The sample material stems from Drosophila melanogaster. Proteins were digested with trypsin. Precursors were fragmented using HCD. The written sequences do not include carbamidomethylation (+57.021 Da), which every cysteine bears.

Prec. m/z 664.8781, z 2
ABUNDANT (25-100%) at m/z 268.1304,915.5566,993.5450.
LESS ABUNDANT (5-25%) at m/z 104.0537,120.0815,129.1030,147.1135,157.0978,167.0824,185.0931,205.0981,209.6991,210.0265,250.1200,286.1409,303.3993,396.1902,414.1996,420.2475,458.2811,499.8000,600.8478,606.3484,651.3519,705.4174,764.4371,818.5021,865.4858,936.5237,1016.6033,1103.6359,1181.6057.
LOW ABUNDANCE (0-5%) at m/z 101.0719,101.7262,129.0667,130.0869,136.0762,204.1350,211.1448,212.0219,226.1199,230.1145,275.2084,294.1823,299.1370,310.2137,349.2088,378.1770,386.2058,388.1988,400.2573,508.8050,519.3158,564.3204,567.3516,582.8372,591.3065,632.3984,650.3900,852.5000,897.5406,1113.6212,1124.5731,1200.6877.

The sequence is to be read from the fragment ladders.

The neutral mass of the precursor (m/z 664.8781, 2+) is 1327.742 Da.

With water plus a proton (19.018) as the starting point, the y ladder from the C-terminus reads:
y1 147.1135: +128.0957 = K
y3 349.2088: +202.0953 = perhaps A + M, or T + T (order unknown)
y4 420.2475: +71.0387 = A
y5 519.3158: +99.0683 = V
y6 606.3484: +87.0326 = S
y7 705.4174: +99.0690 = V
y8 818.5021: +113.0847 = L/I
y9 915.5566: +97.0545 = P
y10 1016.6033: +101.0467 = T
y11 1103.6359: +87.0326 = S
y12 1200.6877: +97.0518 = P
Last y -> MH+ (whole peptide): 128.06 = perhaps Q, or A + G (order unknown)

The b series is read from the N-terminus and starts from a proton (1.007):
b(n) 129.0667: +128.0594 = perhaps Q, or A + G (order unknown)
b(n) 226.1199: +97.0532 = P
b(n) 414.1996: +188.0797 = perhaps G + M, or S + T (order unknown)

So far the sequence reads {128.0594}PSTPLVSVA{202.0953}K, with masses in place of the unread parts. Read L as L or I.

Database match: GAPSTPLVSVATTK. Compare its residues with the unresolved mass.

The gap of 128.0594 is GA, calculated 128.059.
The gap of 202.0953 is TT, calculated 202.095.
Whole peptide: calculated 1327.735 Da, measured 1327.742.

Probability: 99%
Assigned peaks:
ion	m/z
y(1)	147.1135
y(3)	349.2088
y(4)	420.2475
y(5)	519.3158
y(6)	606.3484
y(7)	705.4174
y(8)	818.5021
y(9)	915.5566
y(9)++	458.2811
y(10)	1016.6033
y(10)++	508.8050
y(11)	1103.6359
y(12)	1200.6877
y(12)++	600.8478
b(2)	129.0667
b(3)	226.1199
b(5)	414.1996
y(1)-H2O	129.1030
y(1)-NH3	130.0869
y(9)-H2O	897.5406
y(10)-H2O++	499.8000
b(5)-H2O	396.1902
a(2)	101.0719
a(5)	386.2058
int. PS-CO	157.0978
int. PS-H2O	167.0824
int. PS	185.0931
int. PL	211.1448
int. PST-H2O	268.1304
int. PST	286.1409
int. PLV	310.2137
int. PLVSVA	567.3516